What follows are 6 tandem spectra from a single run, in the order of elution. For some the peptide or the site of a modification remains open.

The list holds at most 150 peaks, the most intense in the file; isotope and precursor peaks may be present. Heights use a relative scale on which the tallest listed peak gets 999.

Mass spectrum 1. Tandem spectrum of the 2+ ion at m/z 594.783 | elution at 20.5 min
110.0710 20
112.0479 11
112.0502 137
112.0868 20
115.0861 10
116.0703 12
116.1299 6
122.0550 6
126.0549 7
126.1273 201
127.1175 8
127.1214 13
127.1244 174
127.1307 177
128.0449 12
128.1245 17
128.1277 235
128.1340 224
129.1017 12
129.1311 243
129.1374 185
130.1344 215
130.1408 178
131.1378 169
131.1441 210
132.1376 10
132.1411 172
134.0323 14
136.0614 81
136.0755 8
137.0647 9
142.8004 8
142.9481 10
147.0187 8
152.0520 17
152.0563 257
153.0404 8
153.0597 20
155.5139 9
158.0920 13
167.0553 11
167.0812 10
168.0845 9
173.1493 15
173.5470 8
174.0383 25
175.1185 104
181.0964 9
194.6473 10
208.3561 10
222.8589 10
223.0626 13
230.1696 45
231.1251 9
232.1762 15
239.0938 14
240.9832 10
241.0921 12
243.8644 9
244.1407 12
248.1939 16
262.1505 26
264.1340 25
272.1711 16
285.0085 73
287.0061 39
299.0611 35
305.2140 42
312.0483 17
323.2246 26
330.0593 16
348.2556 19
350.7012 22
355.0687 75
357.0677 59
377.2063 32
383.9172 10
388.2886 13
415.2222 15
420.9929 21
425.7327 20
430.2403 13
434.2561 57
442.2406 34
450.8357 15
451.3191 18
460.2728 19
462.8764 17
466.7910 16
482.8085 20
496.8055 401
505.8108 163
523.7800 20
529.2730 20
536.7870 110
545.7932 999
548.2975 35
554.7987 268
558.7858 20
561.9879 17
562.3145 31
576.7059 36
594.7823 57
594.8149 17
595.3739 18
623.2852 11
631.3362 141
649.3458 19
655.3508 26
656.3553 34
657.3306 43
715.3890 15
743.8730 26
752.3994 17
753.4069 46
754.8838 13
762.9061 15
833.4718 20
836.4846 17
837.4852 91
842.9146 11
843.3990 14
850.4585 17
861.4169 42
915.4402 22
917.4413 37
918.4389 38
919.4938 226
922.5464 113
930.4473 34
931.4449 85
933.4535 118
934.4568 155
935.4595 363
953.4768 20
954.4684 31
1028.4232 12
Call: [TMTpro]-EQSPT[Phospho]SR, 35%; or [TMTpro]-EQS[Phospho]PTSR, 10%; or anything else, 55%
Interpreted peaks for the leading candidate: 112.0868 [immonium R-NH3] | 126.1273 [reporter ion] | 127.1214 [reporter ion] | 127.1244 [reporter ion] | 127.1307 [reporter ion] | 128.1245 [reporter ion] | 128.1277 [reporter ion] | 128.1340 [reporter ion] | 129.1311 [reporter ion] | 129.1374 [reporter ion] | 130.1344 [reporter ion] | 130.1408 [reporter ion] | 131.1378 [reporter ion] | 131.1441 [reporter ion] | 132.1376 [reporter ion] | 132.1411 [reporter ion] | 158.0920 [y1-NH3] | 175.1185 [y1] | 244.1407 [y2-H2O] | 262.1505 [y2] | 305.2140 [cleaved tag] | 434.2561 [b1] | 442.2406 [y4-H3PO4] | 529.2730 [y5-H3PO4] | 545.7932 [precursor-H3PO4^2] | 562.3145 [b2] | 594.7823 [precursor^2] | 631.3362 [b3-H2O] | 649.3458 [b3] | 657.3306 [y6-H3PO4]

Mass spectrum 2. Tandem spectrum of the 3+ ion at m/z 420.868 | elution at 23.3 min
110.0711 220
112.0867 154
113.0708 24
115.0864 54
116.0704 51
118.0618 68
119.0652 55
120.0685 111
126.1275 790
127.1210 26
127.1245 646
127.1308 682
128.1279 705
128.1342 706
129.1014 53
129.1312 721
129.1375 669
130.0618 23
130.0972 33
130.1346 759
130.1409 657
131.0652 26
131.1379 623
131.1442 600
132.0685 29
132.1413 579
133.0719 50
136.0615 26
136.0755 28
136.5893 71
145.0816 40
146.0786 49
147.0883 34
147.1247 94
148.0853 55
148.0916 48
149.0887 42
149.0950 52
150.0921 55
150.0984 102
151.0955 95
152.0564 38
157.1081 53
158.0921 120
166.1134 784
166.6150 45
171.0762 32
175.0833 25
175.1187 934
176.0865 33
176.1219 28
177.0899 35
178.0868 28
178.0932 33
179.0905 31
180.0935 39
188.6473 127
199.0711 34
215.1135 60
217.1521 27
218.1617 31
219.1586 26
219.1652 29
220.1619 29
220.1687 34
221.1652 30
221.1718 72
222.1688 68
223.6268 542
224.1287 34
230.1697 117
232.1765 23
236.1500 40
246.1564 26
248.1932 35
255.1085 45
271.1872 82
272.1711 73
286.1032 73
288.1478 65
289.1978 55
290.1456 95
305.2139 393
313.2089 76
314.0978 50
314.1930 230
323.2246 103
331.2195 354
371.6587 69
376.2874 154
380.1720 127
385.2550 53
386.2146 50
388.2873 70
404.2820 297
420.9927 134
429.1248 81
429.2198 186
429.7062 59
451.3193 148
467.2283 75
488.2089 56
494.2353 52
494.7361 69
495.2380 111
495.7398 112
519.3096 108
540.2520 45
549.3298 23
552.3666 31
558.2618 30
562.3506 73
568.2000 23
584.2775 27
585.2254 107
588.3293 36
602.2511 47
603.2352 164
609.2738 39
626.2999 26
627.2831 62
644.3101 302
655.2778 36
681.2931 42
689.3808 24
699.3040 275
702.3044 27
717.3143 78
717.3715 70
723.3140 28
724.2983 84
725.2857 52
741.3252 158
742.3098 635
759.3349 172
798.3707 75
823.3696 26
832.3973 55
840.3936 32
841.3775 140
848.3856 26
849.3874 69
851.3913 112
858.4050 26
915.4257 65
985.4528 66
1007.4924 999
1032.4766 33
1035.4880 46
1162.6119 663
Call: [TMTpro]-VDS[Phospho]EDRR, 95%
Modified residues: a TMTpro tag on the N-terminus and phosphorylation on S3 | Monoisotopic mass: 1259.5832 Da | Taxon: Mus musculus
Interpreted peaks: 112.0867 [immonium R-NH3] | 126.1275 [reporter ion] | 127.1210 [reporter ion] | 127.1245 [reporter ion] | 127.1308 [reporter ion] | 128.1279 [reporter ion] | 128.1342 [reporter ion] | 129.1312 [reporter ion] | 129.1375 [reporter ion] | 130.1346 [reporter ion] | 130.1409 [reporter ion] | 131.1379 [reporter ion] | 131.1442 [reporter ion] | 132.1413 [reporter ion] | 157.1081 [y1-H2O] | 158.0921 [y1-NH3] | 166.1134 [y2^2] | 166.6150 [y2^2 13C] | 175.1187 [y1] | 176.1219 [y1 13C] | 215.1135 [y3-NH3^2] | 223.6268 [y3^2] | 224.1287 [y3^2 13C] | 288.1478 [y4^2] | 305.2139 [cleaved tag] | 313.2089 [y2-H2O] | 314.1930 [y2-NH3] | 331.2195 [y2] | 376.2874 [a1] | 380.1720 [y6-H3PO4^2] | 404.2820 [b1] | 429.2198 [y3-NH3] | 519.3096 [b2] | 558.2618 [y4-NH3] | 588.3293 [b3-H3PO4] | 644.3101 [y5-H3PO4] | 717.3715 [b4-H3PO4] | 759.3349 [y6-H3PO4] | 832.3973 [b5-H3PO4]

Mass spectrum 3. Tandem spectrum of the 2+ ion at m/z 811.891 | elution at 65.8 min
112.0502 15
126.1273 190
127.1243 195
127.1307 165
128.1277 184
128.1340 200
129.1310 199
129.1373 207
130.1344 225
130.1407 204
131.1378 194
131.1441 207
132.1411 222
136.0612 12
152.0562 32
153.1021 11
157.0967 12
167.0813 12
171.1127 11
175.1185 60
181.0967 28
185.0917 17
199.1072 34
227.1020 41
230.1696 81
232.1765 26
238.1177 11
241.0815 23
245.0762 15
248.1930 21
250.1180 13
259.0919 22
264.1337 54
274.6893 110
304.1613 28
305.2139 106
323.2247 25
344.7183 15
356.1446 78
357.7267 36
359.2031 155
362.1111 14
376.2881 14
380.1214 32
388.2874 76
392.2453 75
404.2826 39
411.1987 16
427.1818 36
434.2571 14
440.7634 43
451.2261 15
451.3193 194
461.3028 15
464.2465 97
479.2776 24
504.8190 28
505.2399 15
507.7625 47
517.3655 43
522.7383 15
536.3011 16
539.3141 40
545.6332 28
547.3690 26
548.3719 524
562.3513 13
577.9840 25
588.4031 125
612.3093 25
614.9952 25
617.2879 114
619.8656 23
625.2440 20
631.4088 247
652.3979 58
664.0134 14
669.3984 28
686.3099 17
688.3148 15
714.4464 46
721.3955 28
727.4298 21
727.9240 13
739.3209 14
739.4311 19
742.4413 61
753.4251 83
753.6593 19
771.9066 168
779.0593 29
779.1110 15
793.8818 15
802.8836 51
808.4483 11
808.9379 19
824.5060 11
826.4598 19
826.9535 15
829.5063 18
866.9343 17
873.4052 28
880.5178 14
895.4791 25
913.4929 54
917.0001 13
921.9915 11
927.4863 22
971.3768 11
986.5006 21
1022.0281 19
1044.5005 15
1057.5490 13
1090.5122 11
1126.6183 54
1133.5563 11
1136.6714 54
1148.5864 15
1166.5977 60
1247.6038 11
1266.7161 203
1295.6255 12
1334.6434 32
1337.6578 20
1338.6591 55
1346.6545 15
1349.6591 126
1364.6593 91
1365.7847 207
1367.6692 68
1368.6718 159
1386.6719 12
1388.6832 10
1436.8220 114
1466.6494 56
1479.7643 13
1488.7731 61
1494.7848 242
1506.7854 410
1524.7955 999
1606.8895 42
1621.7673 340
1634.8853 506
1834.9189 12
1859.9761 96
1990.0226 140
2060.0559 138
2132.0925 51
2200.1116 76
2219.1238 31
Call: [TMTpro]-SFISSSPSS[Phospho]PSR, 75%; or [TMTpro]-SFISSSPS[Phospho]SPSR, 10%
Taxon: Mus musculus
Interpreted peaks for the leading candidate: 126.1273 [reporter ion] | 127.1243 [reporter ion] | 127.1307 [reporter ion] | 128.1277 [reporter ion] | 128.1340 [reporter ion] | 129.1310 [reporter ion] | 129.1373 [reporter ion] | 130.1344 [reporter ion] | 130.1407 [reporter ion] | 131.1378 [reporter ion] | 131.1441 [reporter ion] | 132.1411 [reporter ion] | 175.1185 [y1] | 305.2139 [cleaved tag] | 359.2031 [y3] | 392.2453 [b1] | 539.3141 [b2] | 612.3093 [y6-H3PO4] | 652.3979 [b3] | 739.4311 [b4] | 802.8836 [precursor-H2O^2] | 808.4483 [b5-H2O] | 826.4598 [b5] | 873.4052 [y9-H3PO4] | 895.4791 [b6-H2O] | 913.4929 [b6] | 971.3768 [y9] | 1133.5563 [y11-H3PO4] | 1166.5977 [b9-H3PO4]

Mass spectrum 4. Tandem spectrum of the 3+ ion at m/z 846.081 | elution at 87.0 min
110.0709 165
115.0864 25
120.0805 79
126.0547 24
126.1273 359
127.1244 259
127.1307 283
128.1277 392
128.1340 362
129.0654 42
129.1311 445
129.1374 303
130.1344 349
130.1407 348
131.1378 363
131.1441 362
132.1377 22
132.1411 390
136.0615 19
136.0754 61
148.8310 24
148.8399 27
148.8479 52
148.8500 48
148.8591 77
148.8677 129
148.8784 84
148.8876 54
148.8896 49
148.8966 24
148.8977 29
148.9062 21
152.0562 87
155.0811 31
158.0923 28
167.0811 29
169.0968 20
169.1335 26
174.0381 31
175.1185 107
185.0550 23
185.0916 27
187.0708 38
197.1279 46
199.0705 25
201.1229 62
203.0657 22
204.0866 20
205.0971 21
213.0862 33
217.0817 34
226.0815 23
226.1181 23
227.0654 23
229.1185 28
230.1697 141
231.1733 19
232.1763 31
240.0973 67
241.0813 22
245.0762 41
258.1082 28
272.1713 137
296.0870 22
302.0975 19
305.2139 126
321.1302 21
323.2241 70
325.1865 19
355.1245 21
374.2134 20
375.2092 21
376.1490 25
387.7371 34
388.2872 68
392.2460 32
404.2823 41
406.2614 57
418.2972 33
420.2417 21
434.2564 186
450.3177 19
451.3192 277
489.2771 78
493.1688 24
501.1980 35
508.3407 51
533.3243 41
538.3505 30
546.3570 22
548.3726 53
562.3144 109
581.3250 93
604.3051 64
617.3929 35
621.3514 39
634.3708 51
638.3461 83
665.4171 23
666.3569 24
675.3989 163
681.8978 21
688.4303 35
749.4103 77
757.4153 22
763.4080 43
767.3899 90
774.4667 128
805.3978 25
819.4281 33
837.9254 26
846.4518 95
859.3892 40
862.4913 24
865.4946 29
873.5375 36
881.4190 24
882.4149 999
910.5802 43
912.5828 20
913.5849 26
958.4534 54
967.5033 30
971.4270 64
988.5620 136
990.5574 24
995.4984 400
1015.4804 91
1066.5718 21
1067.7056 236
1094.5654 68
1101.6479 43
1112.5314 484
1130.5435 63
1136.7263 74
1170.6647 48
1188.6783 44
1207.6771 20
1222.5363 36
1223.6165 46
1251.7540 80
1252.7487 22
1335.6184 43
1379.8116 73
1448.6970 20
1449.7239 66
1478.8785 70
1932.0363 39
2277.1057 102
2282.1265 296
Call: [TMTpro]-EQIVVDLS[Phospho]HPGVSADDQVSR isolated at M+1, 90%
Modified residues: a TMTpro tag on the N-terminus and phosphorylation on S8 | Monoisotopic mass: 2534.2339 Da
Interpreted peaks: 110.0709 [immonium H] | 126.1273 [reporter ion] | 127.1244 [reporter ion] | 127.1307 [reporter ion] | 128.1277 [reporter ion] | 128.1340 [reporter ion] | 129.1311 [reporter ion] | 129.1374 [reporter ion] | 130.1344 [reporter ion] | 130.1407 [reporter ion] | 131.1378 [reporter ion] | 131.1441 [reporter ion] | 132.1377 [reporter ion] | 132.1411 [reporter ion] | 158.0923 [y1-NH3] | 175.1185 [y1] | 302.0975 [internal-ADD] | 305.2139 [cleaved tag] | 406.2614 [a1] | 434.2564 [b1] | 489.2771 [y4] | 562.3144 [b2] | 604.3051 [y5] | 675.3989 [b3] | 774.4667 [b4] | 859.3892 [y8-H2O] | 873.5375 [b5] | 958.4534 [y9-H2O] | 988.5620 [b6] | 1015.4804 [y10-H2O] | 1101.6479 [b7] | 1112.5314 [y11-H2O] | 1130.5435 [y11] | 1170.6647 [b8-H3PO4]

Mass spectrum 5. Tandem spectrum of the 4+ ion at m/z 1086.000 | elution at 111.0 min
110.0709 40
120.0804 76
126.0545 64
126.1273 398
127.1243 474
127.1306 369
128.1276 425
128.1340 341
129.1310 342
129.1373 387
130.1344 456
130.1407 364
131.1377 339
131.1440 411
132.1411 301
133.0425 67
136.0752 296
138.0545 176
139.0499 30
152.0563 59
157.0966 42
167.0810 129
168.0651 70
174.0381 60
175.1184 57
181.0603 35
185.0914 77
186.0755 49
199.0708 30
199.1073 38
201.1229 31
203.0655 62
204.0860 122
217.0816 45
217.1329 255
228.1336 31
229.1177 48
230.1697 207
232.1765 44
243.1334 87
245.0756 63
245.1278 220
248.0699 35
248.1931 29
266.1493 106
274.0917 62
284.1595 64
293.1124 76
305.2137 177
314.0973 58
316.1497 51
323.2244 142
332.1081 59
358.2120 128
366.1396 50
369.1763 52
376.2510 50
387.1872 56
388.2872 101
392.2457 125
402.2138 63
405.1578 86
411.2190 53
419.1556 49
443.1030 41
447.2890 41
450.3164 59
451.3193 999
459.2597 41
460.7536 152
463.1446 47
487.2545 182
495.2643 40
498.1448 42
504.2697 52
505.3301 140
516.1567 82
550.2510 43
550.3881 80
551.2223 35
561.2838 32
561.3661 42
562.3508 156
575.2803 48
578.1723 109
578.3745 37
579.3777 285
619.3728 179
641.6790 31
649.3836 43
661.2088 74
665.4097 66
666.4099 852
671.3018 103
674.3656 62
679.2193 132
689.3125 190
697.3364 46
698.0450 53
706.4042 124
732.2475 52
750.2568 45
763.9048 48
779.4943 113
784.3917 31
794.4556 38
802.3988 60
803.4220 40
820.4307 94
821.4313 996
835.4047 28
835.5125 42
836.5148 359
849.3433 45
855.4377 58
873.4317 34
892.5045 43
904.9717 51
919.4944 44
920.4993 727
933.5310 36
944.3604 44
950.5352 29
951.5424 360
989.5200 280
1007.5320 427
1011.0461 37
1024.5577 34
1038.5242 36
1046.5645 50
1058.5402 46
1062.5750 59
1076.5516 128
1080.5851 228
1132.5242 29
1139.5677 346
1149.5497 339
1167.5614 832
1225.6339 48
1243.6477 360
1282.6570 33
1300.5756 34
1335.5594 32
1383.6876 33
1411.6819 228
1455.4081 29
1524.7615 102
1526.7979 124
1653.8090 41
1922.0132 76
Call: [TMTpro]-SLNSDVSC[Carbamidomethyl]PFLESDLAYSDDDT[Phospho]PSVYENGLSQK[TMTpro], 40%; or [TMTpro]-SLNSDVSC[Carbamidomethyl]PFLES[Phospho]DLAYSDDDTPSVYENGLSQK[TMTpro], 20%; or [TMTpro]-SLNSDVSC[Carbamidomethyl]PFLESDLAYS[Phospho]DDDTPSVYENGLSQK[TMTpro], 15%; or [TMTpro]-SLNSDVSC[Carbamidomethyl]PFLESDLAYSDDDTPS[Phospho]VYENGLSQK[TMTpro], 15%; or anything else, 10%
Taxon: Mus musculus
Interpreted peaks for the leading candidate: 120.0804 [immonium F] | 126.1273 [reporter ion] | 127.1243 [reporter ion] | 127.1306 [reporter ion] | 128.1276 [reporter ion] | 128.1340 [reporter ion] | 129.1310 [reporter ion] | 129.1373 [reporter ion] | 130.1344 [reporter ion] | 130.1407 [reporter ion] | 131.1377 [reporter ion] | 131.1440 [reporter ion] | 132.1411 [reporter ion] | 133.0425 [immonium C(cam)] | 136.0752 [immonium Y] | 157.0966 [internal-PS-CO] | 167.0810 [internal-PS-H2O] | 185.0914 [internal-PS] | 199.0708 [internal-ES-H2O] | 201.1229 [internal-LS] | 203.0655 [internal-SD] | 217.0816 [internal-ES] | 217.1329 [internal-PF-CO] | 228.1336 [internal-LN] | 229.1177 [internal-DL] | 243.1334 [internal-LE] | 245.1278 [internal-PF] | 248.0699 [internal-SC[Carbamidomethyl]] | 266.1493 [internal-PSV-H2O] | 284.1595 [internal-PSV] | 293.1124 [internal-YE] | 305.2137 [cleaved tag] | 314.0973 [internal-ESD-H2O] | 316.1497 [internal-SDL] | 332.1081 [internal-ESD] | 358.2120 [internal-PFL] | 387.1872 [internal-SDLA] | 392.2457 [b1] | 405.1578 [internal-C[Carbamidomethyl]PF] | 451.3193 [y1] | 487.2545 [internal-PFLE] | 505.3301 [b2] | 561.3661 [y2-H2O] | 562.3508 [y2-NH3] | 579.3777 [y2] | 619.3728 [b3] | 649.3836 [y3-NH3] | 666.4099 [y3] | 689.3125 [internal-PFLESD] | 706.4042 [b4] | 779.4943 [y4] | 803.4220 [b5-H2O] | 821.4313 [b5] | 836.5148 [y5] | 892.5045 [a6] | 920.4993 [b6] | 933.5310 [y6-NH3] | 989.5200 [b7-H2O] | 1007.5320 [b7] | 1062.5750 [y7-NH3] | 1139.5677 [a8] | 1149.5497 [b8-H2O] | 1167.5614 [b8] | 1225.6339 [y8-NH3] | 1383.6876 [a10] | 1411.6819 [b10] | 1524.7615 [b11] | 1653.8090 [b12]

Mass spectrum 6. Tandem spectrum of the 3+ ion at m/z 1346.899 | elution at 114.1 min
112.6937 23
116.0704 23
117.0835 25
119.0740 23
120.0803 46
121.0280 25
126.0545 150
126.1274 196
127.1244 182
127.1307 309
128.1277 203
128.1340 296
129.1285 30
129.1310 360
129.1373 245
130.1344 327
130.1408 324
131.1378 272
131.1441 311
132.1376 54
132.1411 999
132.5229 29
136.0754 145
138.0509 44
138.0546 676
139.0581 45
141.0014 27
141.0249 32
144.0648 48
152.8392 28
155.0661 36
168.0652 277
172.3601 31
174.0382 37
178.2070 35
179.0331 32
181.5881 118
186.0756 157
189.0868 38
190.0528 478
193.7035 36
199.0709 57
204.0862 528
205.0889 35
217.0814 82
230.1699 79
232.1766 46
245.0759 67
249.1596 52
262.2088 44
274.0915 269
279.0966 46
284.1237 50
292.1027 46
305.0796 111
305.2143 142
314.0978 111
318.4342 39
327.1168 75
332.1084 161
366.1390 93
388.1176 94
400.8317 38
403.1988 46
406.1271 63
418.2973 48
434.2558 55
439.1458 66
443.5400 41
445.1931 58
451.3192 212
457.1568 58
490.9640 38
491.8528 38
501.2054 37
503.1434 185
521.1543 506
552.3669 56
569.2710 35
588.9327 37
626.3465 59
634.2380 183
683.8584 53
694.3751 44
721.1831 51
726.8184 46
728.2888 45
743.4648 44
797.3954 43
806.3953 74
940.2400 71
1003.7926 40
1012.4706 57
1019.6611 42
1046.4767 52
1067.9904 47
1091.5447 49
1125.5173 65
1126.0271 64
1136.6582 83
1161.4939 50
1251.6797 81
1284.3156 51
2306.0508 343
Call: [Acetyl]-M[Oxidation]DTDLYDEFGNYIGPELDS[Phospho]DEDDDELGRETK[TMTpro], 80%; or [Acetyl]-M[Oxidation]DTDLYDEFGNY[Phospho]IGPELDSDEDDDELGRETK[TMTpro], 5%; or anything else, 15%
Taxon: Mus musculus
Interpreted peaks for the leading candidate: 120.0803 [immonium F] | 126.1274 [reporter ion] | 127.1244 [reporter ion] | 127.1307 [reporter ion] | 128.1277 [reporter ion] | 128.1340 [reporter ion] | 129.1285 [reporter ion] | 129.1310 [reporter ion] | 129.1373 [reporter ion] | 130.1344 [reporter ion] | 130.1408 [reporter ion] | 131.1378 [reporter ion] | 131.1441 [reporter ion] | 132.1376 [reporter ion] | 132.1411 [reporter ion] | 136.0754 [immonium Y] | 190.0528 [b1] | 284.1237 [internal-GPE] | 305.0796 [b2] | 305.2143 [cleaved tag] | 314.0978 [internal-DTD-H2O] | 332.1084 [internal-DTD] | 388.1176 [b3-H2O] | 406.1271 [b3] | 445.1931 [internal-DTDL] | 451.3192 [y1] | 457.1568 [b4-CH4SO] | 503.1434 [b4-H2O] | 521.1543 [b4] | 552.3669 [y2] | 626.3465 [y8^2] | 634.2380 [b5] | 683.8584 [y9^2] | 1136.6582 [y7] | 1251.6797 [y8] | 2306.0508 [y18-H3PO4]

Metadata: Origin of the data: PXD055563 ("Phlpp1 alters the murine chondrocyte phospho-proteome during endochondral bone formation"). The sample was obtained from Mus musculus. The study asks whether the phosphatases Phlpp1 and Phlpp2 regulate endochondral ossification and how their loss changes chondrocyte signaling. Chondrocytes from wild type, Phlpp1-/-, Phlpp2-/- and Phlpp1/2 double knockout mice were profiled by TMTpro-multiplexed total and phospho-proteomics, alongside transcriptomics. Sample conditions: material: chondrocytes; extract: phosphopeptide enriched (Fe-NTA); fraction: 02. Enzyme used for proteolysis: trypsin. Acquired on Orbitrap Fusion Lumos.